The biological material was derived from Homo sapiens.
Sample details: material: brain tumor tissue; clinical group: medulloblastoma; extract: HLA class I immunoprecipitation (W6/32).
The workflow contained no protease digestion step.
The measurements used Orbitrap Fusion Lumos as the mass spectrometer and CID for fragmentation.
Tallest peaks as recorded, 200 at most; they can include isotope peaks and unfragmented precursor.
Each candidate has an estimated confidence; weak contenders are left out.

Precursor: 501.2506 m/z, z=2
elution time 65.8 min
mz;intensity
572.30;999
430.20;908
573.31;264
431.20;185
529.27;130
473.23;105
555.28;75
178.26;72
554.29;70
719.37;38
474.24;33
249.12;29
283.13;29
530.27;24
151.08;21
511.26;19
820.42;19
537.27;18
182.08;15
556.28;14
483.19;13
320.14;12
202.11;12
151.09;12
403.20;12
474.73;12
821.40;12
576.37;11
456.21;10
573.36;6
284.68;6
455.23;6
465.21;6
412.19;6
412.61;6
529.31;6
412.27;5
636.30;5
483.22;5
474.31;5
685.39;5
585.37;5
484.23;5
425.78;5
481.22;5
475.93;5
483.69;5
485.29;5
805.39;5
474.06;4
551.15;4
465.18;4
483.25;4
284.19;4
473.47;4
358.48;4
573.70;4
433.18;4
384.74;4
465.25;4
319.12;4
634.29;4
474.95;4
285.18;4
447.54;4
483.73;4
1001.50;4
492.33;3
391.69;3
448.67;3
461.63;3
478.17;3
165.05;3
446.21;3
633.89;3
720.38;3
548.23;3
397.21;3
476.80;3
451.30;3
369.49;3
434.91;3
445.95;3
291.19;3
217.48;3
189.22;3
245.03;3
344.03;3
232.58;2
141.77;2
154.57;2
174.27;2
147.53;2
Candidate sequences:
* GTSNLVFTY: 99%
Formula: C46H68N10O15
Calculated mass: 1000.4866 Da
Matched intensity: 87%
Bond coverage: 4 of 8
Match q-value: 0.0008
Protein's organism: Homo sapiens
Order not shown by the fragments: G1-L5
Explained peaks: y1 (182.08), y2 (283.13), y3 (430.20), y4 (529.27), b5 (473.23), b6 (572.30), b7 (719.37), b8 (820.42), y3-H2O (412.19), y4-H2O (511.26), b5-H2O (455.23), b5-NH3 (456.21), b6-H2O (554.29), b6-NH3 (555.28), parent (1001.50), FT internal (249.12), y3 isotope (431.20), b5 isotope (474.24), y4 isotope (530.27), b6-NH3 isotope (556.28), b6 isotope (573.31), b7 isotope (720.38)